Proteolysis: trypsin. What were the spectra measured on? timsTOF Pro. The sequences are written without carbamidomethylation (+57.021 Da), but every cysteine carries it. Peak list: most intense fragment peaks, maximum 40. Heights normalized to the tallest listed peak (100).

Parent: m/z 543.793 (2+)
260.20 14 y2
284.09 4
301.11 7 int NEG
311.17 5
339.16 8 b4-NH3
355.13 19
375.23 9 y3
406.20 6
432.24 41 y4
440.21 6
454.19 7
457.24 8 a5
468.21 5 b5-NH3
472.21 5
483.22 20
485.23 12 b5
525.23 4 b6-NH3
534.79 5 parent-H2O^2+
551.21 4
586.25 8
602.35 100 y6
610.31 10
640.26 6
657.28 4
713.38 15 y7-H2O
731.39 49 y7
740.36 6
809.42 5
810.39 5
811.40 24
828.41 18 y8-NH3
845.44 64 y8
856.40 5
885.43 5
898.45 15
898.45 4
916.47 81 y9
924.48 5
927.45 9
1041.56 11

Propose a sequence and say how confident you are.
- GLANEGLGDLK (very strong, 99%)

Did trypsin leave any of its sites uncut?
Missed cleavages: none.